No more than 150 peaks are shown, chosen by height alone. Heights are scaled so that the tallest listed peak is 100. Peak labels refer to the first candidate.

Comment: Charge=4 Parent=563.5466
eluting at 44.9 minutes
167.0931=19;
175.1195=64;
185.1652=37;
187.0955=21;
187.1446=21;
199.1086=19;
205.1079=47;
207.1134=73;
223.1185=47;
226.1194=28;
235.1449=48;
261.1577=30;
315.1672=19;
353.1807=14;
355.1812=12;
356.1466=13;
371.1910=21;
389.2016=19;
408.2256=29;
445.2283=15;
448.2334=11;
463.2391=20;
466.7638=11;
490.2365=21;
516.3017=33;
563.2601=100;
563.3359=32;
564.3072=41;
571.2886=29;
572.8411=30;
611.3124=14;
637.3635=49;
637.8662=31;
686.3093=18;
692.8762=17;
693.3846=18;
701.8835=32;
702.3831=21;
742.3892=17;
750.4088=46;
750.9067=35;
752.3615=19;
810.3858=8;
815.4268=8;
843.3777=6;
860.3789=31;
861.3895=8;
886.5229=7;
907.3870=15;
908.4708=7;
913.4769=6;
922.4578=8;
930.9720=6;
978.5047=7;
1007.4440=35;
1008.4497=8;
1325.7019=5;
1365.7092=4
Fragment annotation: 175.1195 is y1 | 235.1449 is a2 | 356.1466 is int. PEE | 466.7638 is y7^2 | 490.2365 is int. KEMT | 516.3017 is y8^2 | 572.8411 is y9^2 | 637.3635 is y10^2 | 637.8662 is y10^2 13C | 692.8762 is y11-18^2 | 701.8835 is y11^2 | 702.3831 is y11^2 13C | 750.4088 is y12^2 | 750.9067 is y12^2 13C | 752.3615 is b6 | 922.4578 is y15-17^2 | 930.9720 is y15^2
Possible identities:
* YVKEMTPEEIVNSRPFRR (90%)
PTMs: none | Formula: C99H159N29O29S | Theoretical neutral mass: 2250.1579 Da | Explained intensity: 34% | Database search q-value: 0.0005 | Protein: DNA/RNA-binding protein ALBA1 (ALBA1, Q8IAX8) | Protein positions: 124-141 | Taxon: Plasmodium falciparum | Neutral mass: 2250.157 Da

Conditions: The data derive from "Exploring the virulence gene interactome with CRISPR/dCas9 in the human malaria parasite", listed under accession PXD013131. Material from Plasmodium falciparum 3D7 was analysed. Formaldehyde cross-linked ring-stage parasites, nuclear chromatin sonicated, anti-HA immunoprecipitation of dCas9-3HA, on-bead trypsin/LysC digestion, C18 StageTip desalting; nanoLC-MS/MS data-dependent label-free on Q Exactive HF-X. Recorded for this sample: strain: 3D7. Proteolysis: trypsin. Mass spectrometer Q Exactive HF-X, fragmentation HCD.